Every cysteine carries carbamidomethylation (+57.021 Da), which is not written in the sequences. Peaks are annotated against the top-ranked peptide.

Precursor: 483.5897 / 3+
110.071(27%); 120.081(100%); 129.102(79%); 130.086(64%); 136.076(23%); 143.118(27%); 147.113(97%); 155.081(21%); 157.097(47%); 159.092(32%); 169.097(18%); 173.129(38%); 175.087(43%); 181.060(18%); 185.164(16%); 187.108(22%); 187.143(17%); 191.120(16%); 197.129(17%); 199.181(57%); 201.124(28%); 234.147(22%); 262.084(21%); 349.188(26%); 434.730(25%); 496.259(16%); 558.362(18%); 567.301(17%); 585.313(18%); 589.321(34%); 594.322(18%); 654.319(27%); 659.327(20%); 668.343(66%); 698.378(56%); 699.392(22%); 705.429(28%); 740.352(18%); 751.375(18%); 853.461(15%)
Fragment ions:
120.081 immonium F
129.102 y1-H2O
130.086 y1-NH3
147.113 y1
155.081 internal-GP
159.092 immonium W
199.181 a2
349.188 y2
496.259 y3
567.301 y4
654.319 y5
659.327 y11-H2O²⁺
668.343 y11²⁺
698.378 b6
751.375 y6
Likeliest peptide: ILREEGPSAFW[Oxidation]K (good)
Error: +0.9 ppm; Matched intensity: 54%; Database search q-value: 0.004; Measured neutral mass: 1447.747 Da

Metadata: Species in the dataset: Homo sapiens and Mus musculus. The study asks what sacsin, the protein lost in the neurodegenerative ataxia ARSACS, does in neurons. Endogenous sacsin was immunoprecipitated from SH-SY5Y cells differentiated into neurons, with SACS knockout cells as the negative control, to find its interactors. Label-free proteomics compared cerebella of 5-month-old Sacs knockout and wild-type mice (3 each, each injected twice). The sample: strain: C57BL/6; material: cerebellum; genotype: wild type; extract: whole tissue lysate (8 M urea); method: Orbitrap Exploris 480. The peptides come from proteins digested with trypsin. Which fragmentation method? HCD.